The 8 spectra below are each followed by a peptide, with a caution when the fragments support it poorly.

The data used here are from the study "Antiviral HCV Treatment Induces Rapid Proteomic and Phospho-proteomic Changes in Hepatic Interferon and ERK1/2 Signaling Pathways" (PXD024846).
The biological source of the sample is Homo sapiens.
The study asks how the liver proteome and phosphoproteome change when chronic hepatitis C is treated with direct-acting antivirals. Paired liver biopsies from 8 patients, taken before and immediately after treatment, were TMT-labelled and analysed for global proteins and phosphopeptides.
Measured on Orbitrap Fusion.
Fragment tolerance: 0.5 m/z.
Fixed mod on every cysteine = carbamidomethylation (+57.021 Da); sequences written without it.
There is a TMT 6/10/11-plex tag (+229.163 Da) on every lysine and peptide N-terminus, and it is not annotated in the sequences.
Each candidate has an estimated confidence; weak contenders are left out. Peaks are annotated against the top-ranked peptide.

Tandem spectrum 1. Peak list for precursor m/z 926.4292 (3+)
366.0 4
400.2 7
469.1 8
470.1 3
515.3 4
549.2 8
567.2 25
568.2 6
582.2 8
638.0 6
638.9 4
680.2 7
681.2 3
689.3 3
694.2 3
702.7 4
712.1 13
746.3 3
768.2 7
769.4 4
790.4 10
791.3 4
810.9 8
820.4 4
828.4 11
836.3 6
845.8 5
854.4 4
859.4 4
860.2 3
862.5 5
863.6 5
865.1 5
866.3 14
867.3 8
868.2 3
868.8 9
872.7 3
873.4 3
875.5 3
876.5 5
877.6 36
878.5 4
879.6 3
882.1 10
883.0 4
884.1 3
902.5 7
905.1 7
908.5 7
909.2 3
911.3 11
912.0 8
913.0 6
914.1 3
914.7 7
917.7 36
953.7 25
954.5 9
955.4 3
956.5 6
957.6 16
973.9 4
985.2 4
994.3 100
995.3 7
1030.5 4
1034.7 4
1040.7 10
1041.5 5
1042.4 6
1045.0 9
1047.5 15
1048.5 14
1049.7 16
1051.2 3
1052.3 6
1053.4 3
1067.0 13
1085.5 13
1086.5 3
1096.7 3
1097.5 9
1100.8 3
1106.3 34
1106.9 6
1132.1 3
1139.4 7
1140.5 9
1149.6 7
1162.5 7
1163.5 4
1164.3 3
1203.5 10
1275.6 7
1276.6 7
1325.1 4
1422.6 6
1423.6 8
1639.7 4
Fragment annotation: 400.2 (y3 +PQR), 567.2 (y4 +S(ph)), 680.2 (y5 +I), 866.3 (y7 +GE), 1052.3 (y9 +GE), 1139.4 (y10 +S), 994.3 (y18^2+), 1045.0 (y19^2+ +T), 1132.1 (y21^2+ +SS), 515.3 (b3 +ATL), 689.3 (b5 +SS), 790.4 (b6 +T), 877.6 (b7 +S), 1047.5 (b9 +GL), 1275.6 (b11 +DL), 1422.6 (b12 +M(ox)), 712.1 (b12^2+), 956.5 (b17^2+), 1049.7 (b19^2+ +GE), 1106.3 (b20^2+ +I), 469.1 (y4-98), 549.2 (y4-18), 582.2 (y5-98), 954.5 (y9-98), 1041.5 (y10-98), 873.4 (y16-98^2+), 859.4 (b7-18), 810.9 (b14-18^2+), 1040.7 (b19-18^2+), 1140.5 (b21-98^2+), 1097.5 (b20-18^2+ or b20-17^2+), 470.1 (y4-98 M+1), 568.2 (y4 M+1), 681.2 (y5 M+1), 867.3 (y7 M+1), 878.5 (b7 M+1), 955.4 (y9-98 M+1), 1053.4 (y9 M+1)
First choice: ATLSSTSGLDLM(ox)SESGEGEIS(ph)PQR (confidence 99%)
Chemical formula: C107[13C]4H187N29[15N]O48PS | Backbone bonds with an ion: 13 of 23 | Observed mass: 2776.266 Da

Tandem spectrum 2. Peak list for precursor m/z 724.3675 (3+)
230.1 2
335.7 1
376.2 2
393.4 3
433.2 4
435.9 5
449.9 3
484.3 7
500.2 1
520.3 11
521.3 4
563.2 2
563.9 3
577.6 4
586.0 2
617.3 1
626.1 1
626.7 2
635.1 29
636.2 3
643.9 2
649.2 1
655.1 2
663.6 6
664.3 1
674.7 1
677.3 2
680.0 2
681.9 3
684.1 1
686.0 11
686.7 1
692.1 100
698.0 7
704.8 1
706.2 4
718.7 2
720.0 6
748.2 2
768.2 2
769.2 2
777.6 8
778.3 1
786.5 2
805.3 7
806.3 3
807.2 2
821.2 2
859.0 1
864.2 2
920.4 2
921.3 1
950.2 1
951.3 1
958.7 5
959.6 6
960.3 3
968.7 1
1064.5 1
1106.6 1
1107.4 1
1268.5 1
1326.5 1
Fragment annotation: 433.2 (y2 +GK), 520.3 (y3 +S), 805.3 (y6 +GLD), 920.4 (y7 +D), 449.9 (b6^2+), 626.7 (b8^2+ +S(ph)W), 484.3 (b7-98^2+), 663.6 (b10-98^2+), 720.0 (b11-98^2+), 777.6 (b12-98^2+), 635.1 (y4 or b9-98^2+), 692.1 (p-98^3+), 521.3 (y3 M+1), 806.3 (y6 M+1), 921.3 (y7 M+1)
First choice: NRPTSIS(ph)WDGLDSGK (confidence 90%)
Chemical formula: C85[13C]8H150N23[15N]2O32P | Backbone bonds with an ion: 5 of 14 | Observed mass: 2170.081 Da

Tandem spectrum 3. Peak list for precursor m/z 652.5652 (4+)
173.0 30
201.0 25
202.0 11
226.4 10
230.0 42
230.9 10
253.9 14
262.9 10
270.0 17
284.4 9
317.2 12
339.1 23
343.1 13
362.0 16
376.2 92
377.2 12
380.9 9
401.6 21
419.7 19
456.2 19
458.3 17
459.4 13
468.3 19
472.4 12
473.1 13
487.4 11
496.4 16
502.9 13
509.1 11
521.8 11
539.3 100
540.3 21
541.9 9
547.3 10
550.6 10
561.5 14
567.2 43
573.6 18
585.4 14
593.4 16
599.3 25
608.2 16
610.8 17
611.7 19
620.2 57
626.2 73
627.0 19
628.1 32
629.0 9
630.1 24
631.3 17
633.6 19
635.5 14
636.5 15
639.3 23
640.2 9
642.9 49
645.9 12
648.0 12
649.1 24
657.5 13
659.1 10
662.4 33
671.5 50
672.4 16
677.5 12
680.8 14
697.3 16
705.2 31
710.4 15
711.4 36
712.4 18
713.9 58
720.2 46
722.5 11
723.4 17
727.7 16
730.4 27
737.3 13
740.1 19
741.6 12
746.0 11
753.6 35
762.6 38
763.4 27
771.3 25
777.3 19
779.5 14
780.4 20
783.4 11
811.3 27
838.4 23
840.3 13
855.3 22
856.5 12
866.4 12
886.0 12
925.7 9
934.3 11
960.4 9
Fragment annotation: 376.2 (y1 +K), 539.3 (y2 +Y), 626.2 (y3 +S), 855.3 (y5 +DN), 343.1 (b1 +I), 456.2 (b2 +I), 593.4 (b3 +H), 737.3 (b5 +GS), 866.4 (b6 +E), 720.2 (b11^2+), 541.9 (b8-98^2+), 642.9 (b10-98^2+), 671.5 (b11-98^2+), 711.4 (b11-18^2+), 628.1 (p-98^4+), 377.2 (y1 M+1), 540.3 (y2 M+1), 856.5 (y5 M+1)
First choice: IIHGSES(ph)M(ox)DSGISLDNSYK (confidence 70%); or IIHGSESM(ox)DS(ph)GISLDNSYK (confidence 15%); or IIHGS(ph)ESM(ox)DSGISLDNSYK (confidence 10%)
The doubt is over which residue is modified.
Observed mass: 2606.232 Da

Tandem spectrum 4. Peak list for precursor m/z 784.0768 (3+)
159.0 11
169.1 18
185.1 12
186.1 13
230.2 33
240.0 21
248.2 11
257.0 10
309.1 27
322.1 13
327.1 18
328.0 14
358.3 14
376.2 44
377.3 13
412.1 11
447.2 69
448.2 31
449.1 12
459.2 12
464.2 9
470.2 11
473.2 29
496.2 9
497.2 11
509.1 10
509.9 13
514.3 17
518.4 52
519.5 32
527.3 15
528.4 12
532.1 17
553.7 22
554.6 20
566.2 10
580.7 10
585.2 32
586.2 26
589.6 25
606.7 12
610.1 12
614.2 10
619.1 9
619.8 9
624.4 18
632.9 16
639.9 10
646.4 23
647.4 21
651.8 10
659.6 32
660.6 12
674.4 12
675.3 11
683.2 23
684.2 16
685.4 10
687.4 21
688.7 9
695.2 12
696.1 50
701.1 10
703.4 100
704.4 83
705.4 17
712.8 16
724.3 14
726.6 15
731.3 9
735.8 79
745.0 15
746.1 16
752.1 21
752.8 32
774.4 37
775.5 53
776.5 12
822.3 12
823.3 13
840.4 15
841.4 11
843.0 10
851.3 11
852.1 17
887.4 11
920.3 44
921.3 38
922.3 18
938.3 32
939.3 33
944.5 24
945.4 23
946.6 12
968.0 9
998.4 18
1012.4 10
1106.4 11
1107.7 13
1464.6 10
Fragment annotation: 376.2 (y1 +K), 447.2 (y2 +A), 518.4 (y3 +A), 646.4 (y4 +Q), 703.4 (y5 +G), 774.4 (y6 +A), 887.4 (y7 +L), 944.5 (y8 +G), 683.2 (b4), 851.3 (b6 +PA), 938.3 (b7 +S), 1106.4 (b9 +PA), 632.9 (b11^2+ +AS), 514.3 (b3-98), 585.2 (b4-98), 840.4 (b7-98), 920.3 (b7-18), 775.5 (b16-98^2+), 823.3 (a6), 358.3 (b1 or y1-18), 377.3 (y1 M+1)
First choice: QSS(ph)APASPAASAAGLAGQAAK (confidence 55%); or QS(ph)SAPASPAASAAGLAGQAAK (confidence 40%)
The doubt is over which residue is modified.
Observed mass: 2349.209 Da

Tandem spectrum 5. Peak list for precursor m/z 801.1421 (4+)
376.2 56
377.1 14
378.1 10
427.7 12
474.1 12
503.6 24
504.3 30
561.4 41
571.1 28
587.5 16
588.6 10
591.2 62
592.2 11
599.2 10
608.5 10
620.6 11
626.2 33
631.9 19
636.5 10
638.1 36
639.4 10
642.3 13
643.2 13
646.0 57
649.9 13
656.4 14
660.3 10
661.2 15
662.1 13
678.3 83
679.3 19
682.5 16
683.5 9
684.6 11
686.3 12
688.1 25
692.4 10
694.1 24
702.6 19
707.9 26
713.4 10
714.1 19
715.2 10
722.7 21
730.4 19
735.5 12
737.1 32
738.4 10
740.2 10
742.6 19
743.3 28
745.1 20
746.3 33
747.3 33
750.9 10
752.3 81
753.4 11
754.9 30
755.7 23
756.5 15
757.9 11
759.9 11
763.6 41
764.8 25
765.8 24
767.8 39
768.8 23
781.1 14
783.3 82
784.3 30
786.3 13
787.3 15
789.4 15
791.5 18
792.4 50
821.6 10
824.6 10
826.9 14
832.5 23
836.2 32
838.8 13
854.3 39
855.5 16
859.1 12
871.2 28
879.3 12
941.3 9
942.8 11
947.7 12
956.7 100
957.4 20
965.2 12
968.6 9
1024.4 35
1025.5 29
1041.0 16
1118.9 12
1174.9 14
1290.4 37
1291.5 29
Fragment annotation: 376.2 (y1 +K), 504.3 (y2 +Q), 591.2 (y3 +S), 678.3 (y4 +S), 791.5 (y5 +L), 956.7 (y16^2+), 854.3 (b6), 941.3 (b7 +S), 1290.4 (b10 +T(ph)PA), 786.3 (b13^2+ +PSP), 879.3 (b15^2+ +DA), 1118.9 (b19^2+), 660.3 (y4-18), 1024.4 (b8-98), 377.1 (y1 M+1), 592.2 (y3 M+1), 679.3 (y4 M+1), 855.5 (b6 M+1), 1025.5 (b8-98 M+1), 1291.5 (b10 M+1)
First choice: TPNNVVST(ph)PAPSPDAS(ph)QLASSLSSQK (confidence 30%); or TPNNVVST(ph)PAPS(ph)PDASQLASSLSSQK (confidence 30%); or TPNNVVST(ph)PAPSPDASQLAS(ph)SLSSQK (confidence 10%); or TPNNVVST(ph)PAPSPDASQLASS(ph)LSSQK (confidence 10%)
The doubt is over which residue is modified.
Observed mass: 3200.539 Da

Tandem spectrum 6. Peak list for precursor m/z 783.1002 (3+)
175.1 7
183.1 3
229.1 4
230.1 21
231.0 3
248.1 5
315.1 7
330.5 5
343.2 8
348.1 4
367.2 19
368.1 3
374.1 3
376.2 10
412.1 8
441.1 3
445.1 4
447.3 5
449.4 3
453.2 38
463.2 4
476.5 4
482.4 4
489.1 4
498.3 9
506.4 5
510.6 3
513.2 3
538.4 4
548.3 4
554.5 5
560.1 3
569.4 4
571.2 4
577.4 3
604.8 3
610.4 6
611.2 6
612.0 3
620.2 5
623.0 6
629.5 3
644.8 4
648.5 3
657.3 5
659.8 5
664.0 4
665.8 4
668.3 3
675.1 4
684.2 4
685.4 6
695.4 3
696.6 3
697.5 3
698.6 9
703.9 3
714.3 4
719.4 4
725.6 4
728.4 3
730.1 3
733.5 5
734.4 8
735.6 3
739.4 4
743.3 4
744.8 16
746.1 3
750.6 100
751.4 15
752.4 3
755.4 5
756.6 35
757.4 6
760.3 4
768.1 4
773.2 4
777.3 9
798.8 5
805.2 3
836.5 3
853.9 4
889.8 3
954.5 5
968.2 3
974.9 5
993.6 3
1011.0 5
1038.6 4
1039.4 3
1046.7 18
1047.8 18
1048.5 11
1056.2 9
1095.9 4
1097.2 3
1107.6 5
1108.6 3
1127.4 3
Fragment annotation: 376.2 (y1 +K), 733.5 (y2 +K), 367.2 (y2^2+), 453.2 (y4^2+ +GD), 1107.6 (y6 +SD), 343.2 (b1 +L), 739.4 (b4 +S(ph)QT), 412.1 (b2-98), 750.6 (p-98^3+), 777.3 (p-18^3+), 1108.6 (y6 M+1)
First choice: LS(ph)QTFLQLSDGDKK (confidence 60%); or LSQT(ph)FLQLSDGDKK (confidence 30%); or LSQTFLQLS(ph)DGDKK (confidence 5%)
The doubt is over which residue is modified.
Observed mass: 2346.279 Da

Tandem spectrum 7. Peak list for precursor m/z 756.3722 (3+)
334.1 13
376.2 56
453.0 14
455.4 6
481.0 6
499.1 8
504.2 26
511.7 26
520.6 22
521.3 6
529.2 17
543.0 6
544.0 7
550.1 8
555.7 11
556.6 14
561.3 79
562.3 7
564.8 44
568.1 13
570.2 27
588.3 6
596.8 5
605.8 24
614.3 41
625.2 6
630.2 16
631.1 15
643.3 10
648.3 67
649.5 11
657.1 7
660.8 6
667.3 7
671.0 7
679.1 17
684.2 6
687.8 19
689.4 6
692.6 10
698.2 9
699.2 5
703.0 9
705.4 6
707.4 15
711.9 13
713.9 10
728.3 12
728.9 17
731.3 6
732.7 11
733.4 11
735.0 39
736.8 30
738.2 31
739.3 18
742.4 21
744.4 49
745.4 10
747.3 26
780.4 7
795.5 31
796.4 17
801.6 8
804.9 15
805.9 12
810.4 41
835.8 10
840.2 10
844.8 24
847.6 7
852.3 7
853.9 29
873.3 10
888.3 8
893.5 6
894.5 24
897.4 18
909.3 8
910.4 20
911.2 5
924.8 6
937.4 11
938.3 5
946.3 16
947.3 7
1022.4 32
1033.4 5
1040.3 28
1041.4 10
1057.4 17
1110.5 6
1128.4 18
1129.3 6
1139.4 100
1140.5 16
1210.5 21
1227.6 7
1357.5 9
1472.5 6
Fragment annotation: 376.2 (y1 +K), 504.2 (y2 +Q), 561.3 (y3 +G), 648.3 (y4 +S), 795.5 (y5 +F), 910.4 (y6 +D), 1057.4 (y7 +M(ox)), 529.2 (y7^2+), 1128.4 (y8 +A), 564.8 (y8^2+), 1227.6 (y9 +V), 614.3 (y9^2+), 835.8 (y13^2+), 840.2 (b5), 1040.3 (b7 +SL), 1139.4 (b8 +V), 570.2 (b8^2+), 1210.5 (b9 +A), 1357.5 (b10 +M(ox)), 1472.5 (b11 +D), 736.8 (b11^2+), 810.4 (b12^2+ +F), 853.9 (b13^2+ +S), 946.3 (b15^2+ +GQ), 1110.5 (y8-18), 555.7 (y8-18^2+), 705.4 (y11-18^2+), 499.1 (b3-98), 742.4 (b5-98), 909.3 (b6-18), 1022.4 (b7-18), 521.3 (b8-98^2+), 596.8 (b9-18^2+), 687.8 (b11-98^2+), 804.9 (b13-98^2+), 844.8 (b13-18^2+), 873.3 (b14-18^2+), 897.4 (b15-98^2+), 937.4 (b15-18^2+), 562.3 (y3 M+1), 649.5 (y4 M+1), 796.4 (y5 M+1), 911.2 (y6 M+1), 1041.4 (b7 M+1), 1129.3 (y8 M+1), 1140.5 (b8 M+1)
First choice: SIS(ph)ENSLVAM(ox)DFSGQK (confidence 60%); or S(ph)ISENSLVAM(ox)DFSGQK (confidence 35%)
The doubt is over which residue is modified.
Observed mass: 2266.095 Da

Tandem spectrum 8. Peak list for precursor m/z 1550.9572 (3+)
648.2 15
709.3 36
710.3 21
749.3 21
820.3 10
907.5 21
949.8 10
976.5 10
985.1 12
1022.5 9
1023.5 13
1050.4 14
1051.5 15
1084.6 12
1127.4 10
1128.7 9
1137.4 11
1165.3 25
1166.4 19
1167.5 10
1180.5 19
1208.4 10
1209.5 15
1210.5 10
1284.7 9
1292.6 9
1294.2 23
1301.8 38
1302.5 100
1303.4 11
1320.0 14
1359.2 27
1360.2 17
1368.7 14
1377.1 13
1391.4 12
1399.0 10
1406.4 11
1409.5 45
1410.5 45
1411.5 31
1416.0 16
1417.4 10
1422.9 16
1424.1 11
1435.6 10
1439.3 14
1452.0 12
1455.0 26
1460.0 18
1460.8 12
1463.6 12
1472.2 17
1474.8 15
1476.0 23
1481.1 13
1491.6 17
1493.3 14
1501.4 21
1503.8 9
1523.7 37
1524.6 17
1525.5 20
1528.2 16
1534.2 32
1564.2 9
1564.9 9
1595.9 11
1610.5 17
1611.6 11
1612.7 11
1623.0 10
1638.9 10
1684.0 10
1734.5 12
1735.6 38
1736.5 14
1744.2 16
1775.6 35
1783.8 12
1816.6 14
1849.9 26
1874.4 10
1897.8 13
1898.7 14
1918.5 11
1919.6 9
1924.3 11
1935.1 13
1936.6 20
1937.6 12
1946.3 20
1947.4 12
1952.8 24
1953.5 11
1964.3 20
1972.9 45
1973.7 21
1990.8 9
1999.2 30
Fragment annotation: -
First choice: unassigned
Observed mass: 4649.850 Da